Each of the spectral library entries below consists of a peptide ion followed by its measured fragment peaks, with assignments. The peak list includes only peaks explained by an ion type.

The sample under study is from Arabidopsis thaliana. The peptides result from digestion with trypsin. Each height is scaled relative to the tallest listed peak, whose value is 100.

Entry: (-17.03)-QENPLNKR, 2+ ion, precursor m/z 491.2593
175.119 29 y1
241.082 22 b2
303.213 18 y2
314.201 85 y5++
355.125 41 b3
371.224 16 y6++
400.230 20 y3-NH3
417.257 53 y3
530.345 30 y4
627.394 100 y5
Chance of being right: 99%

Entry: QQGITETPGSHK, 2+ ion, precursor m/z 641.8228
147.113 9 y1
239.113 12 b2-H2O
240.097 18 b2-NH3
257.124 11 b2
266.160 7 y2-H2O
284.172 16 y2
296.135 8 b3-H2O
297.119 27 b3-NH3
371.203 4 y3
379.171 8 PGSH internal
409.220 8 b4-H2O
410.199 15 b4-NH3
476.248 20 y9-H2O++
507.268 12 y5-H2O
511.250 12 b5-NH3
525.277 78 y5
559.764 9 b11-H2O++
626.325 30 y6
737.364 4 y7-H2O
755.369 21 y7
856.415 100 y8
894.427 10 b9-H2O
1026.518 58 y10
Chance of being right: 99%

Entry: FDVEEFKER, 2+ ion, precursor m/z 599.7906
175.118 23 y1
187.108 12 DV-CO internal
201.124 8 VE-CO internal
215.102 3 DV internal
229.117 4 VE internal
235.107 20 a2
245.092 13 b2-H2O
259.091 4 EE internal
263.101 50 b2
304.161 11 y2
345.682 4 y5-H2O++
362.170 6 b3
410.204 5 y6-H2O++
419.211 3 y6++
432.257 17 y3
468.742 29 y7++
526.257 24 y8++
579.325 42 y4
590.781 3 precursor-H2O++
690.353 4 y5-H2O
708.363 55 y5
819.400 5 y6-H2O
837.405 100 y6
936.477 37 y7
1051.506 39 y8
Chance of being right: 99%

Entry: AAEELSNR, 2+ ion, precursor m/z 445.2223
143.081 31 b2
158.092 6 y1-NH3
175.119 29 y1
245.141 4 y4++
272.124 6 b3
289.162 6 y2
330.127 3 AEE internal
376.193 73 y3
471.264 6 y4-H2O
489.277 78 y4
600.303 4 y5-H2O
618.319 81 y5
729.353 22 y6-H2O
747.361 100 y6
818.407 7 y7
Chance of being right: 99%